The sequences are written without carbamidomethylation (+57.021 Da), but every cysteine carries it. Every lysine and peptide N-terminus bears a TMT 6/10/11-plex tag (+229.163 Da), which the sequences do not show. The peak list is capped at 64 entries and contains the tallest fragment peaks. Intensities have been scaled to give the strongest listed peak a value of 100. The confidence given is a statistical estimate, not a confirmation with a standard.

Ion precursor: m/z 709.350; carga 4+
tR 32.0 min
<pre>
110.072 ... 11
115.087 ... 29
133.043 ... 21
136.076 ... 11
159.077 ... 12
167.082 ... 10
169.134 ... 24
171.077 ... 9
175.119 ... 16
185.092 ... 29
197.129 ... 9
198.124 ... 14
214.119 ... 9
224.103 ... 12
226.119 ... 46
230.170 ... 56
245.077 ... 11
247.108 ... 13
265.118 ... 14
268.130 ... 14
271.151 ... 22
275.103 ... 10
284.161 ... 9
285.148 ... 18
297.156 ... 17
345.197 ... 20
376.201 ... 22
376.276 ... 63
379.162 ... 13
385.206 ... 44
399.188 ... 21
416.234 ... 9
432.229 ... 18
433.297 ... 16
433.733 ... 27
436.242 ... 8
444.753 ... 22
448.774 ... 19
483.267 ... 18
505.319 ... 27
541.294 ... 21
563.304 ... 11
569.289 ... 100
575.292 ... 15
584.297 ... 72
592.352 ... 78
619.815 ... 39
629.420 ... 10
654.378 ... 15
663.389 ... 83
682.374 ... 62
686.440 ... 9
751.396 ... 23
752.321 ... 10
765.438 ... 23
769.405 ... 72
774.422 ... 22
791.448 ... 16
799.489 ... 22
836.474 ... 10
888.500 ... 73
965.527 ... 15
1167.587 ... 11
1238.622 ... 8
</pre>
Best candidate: DSHISPVSDACSTGTTTPQASEK
Assignment confidence: highly likely, 90%
Mods: only the fixed ones
Calculated mass: 2833.3806 Da
Backbone bonds with an ion: 15 of 22
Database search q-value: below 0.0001
Protein: Nascent polypeptide-associated complex subunit alpha, muscle-specific form (Naca, P70670)
Species: Mus musculus
Neutral mass: 2833.371 Da
Order not shown by the fragments: S8-D9, C11-T17
Interpreted peaks: y1 at 376.28 | y2 at 505.32 | y3 at 592.35 | y4 at 663.39 | y5 at 791.45 | y6 at 888.50 | y6++ at 444.75 | b1 at 345.20 | b2 at 432.23 | b3 at 569.29 | b3++ at 285.15 | b4 at 682.37 | b5 at 769.41 | b5++ at 385.21 | b6++ at 433.73 | b7 at 965.53 | b7++ at 483.27 | b9 at 1167.59 | b9++ at 584.30 | b10 at 1238.62 | b10++ at 619.82 | y5-NH3 at 774.42 | y6-NH3++ at 436.24 | b5-H2O at 751.40 | b5-H2O++ at 376.20 | b9-H2O++ at 575.29 | a3 at 541.29 | a4 at 654.38 | internal TG at 159.08 | internal SP-H2O at 167.08 | internal PV-CO at 169.13 | internal SP at 185.09 | internal PV at 197.13 | internal PQ-CO at 198.12 | internal PQ at 226.12 | internal SPV at 284.16 | internal PQA at 297.16 | internal PVSD at 399.19 | immonium H at 110.07 | immonium C(cam) at 133.04 | whole tag at 230.17

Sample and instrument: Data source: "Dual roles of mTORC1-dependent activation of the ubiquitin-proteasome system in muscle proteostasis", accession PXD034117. Organism: Mus musculus. Sample details: material: skeletal muscle. The peptides result from digestion with trypsin. Instrument = Q Exactive HF.